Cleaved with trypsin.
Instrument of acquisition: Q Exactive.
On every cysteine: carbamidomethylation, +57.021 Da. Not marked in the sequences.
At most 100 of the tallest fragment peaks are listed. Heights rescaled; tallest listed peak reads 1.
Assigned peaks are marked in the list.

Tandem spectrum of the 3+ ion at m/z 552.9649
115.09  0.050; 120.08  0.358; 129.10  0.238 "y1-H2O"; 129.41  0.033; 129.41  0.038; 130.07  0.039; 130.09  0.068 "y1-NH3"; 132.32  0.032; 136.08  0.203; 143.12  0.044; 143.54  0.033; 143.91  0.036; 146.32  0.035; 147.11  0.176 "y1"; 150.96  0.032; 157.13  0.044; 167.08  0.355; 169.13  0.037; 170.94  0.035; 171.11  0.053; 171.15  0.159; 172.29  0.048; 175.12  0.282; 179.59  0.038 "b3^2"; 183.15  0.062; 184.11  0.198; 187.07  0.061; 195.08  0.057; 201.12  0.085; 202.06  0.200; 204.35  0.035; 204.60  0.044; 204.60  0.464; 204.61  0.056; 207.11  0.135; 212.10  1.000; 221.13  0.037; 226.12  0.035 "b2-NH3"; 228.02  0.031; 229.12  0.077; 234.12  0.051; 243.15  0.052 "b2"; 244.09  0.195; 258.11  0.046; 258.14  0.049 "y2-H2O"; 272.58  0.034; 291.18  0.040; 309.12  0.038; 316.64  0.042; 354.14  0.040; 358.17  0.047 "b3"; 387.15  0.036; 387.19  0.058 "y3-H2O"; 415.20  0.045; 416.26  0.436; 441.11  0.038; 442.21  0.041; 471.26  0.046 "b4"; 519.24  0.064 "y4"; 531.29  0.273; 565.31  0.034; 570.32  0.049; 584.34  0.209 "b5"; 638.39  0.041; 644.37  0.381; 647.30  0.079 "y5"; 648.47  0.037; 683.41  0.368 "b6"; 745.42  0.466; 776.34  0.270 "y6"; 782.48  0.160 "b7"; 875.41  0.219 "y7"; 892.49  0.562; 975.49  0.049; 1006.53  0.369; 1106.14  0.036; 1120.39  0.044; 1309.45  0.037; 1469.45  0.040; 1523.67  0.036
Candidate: KNDILVVVEQNEEK
Match confidence: very strong, 99%
Mods: none
Monoisotopic mass: 1655.8730 Da
Error: -0.1 ppm
Explained intensity: 21%
Backbone bonds with an ion: 10 of 13
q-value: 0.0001
Precursor neutral mass: 1655.873 Da
Likely co-fragmented peptide: PNFTIDQIR, charge 2, m/z 552.30; its peaks: 175.12 [y1]; 212.10 [b2]; 416.26 [y3]; 531.29 [y4]; 644.37 [y5]; 745.42 [y6]; 892.49 [y7]; 1006.53 [y8]